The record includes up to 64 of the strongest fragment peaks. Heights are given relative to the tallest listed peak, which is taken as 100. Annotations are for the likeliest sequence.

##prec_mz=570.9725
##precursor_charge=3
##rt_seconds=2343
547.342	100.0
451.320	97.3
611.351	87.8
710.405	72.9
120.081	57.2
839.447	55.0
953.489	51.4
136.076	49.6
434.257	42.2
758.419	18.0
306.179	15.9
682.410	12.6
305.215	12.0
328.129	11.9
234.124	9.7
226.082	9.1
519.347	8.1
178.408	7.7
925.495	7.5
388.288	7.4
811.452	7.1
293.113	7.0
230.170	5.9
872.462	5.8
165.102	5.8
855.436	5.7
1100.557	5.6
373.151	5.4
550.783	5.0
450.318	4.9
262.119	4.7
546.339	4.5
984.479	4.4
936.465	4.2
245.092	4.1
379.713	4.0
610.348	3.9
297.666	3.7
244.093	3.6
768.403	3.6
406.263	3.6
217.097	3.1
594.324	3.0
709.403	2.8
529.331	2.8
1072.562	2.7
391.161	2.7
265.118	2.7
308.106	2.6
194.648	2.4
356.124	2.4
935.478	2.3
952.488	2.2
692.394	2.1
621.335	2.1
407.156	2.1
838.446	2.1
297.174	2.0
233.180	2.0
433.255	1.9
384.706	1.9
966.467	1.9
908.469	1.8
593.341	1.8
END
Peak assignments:
451.320 → y1
611.351 → y2
306.179 → y2²⁺
758.419 → y3
379.713 → y3²⁺
872.462 → y4
434.257 → b1
547.342 → b2
710.405 → b3
839.447 → b4
953.489 → b5
1100.557 → b6
593.341 → y2-H2O
594.324 → y2-NH3
297.666 → y2-NH3²⁺
855.436 → y4-NH3
984.479 → y5-NH3
529.331 → b2-H2O
692.394 → b3-H2O
935.478 → b5-H2O
936.465 → b5-NH3
406.263 → a1
519.347 → a2
682.410 → a3
811.452 → a4
925.495 → a5
1072.562 → a6
226.082 → internal EN-H2O
234.124 → internal NF-CO
244.093 → internal EN
262.119 → internal NF
265.118 → internal YE-CO
293.113 → internal YE
308.106 → internal FC(cam)
373.151 → internal ENF-H2O
391.161 → internal ENF
407.156 → internal YEN
120.081 → imm(F)
136.076 → imm(Y)
305.215 → cleaved tag
Candidates:
* (tmtpro)-ELYENFC(cam)K(tmtpro)	confident
Elemental formula: C65[13C]14H121N13[15N]4O22S | Intensity explained: 89% | Cleavages seen: 7 of 7 | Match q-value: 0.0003 | Protein: Atlastin-3 (ATL3, Q6DD88)

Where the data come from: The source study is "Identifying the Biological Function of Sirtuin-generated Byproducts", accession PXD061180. Species sampled: Homo sapiens. Sample conditions: strain: HCT116; material: cell lysate; extract: soluble fraction after 48-58 °C heat gradient; multiplexed treatments: water control, O-acetyl-ADP-ribose, ADP-ribose, nicotinamide, NAD, AMP (1 mM each). Digestion of the proteins employed trypsin. Instrument and fragmentation method: Orbitrap Fusion Lumos, HCD.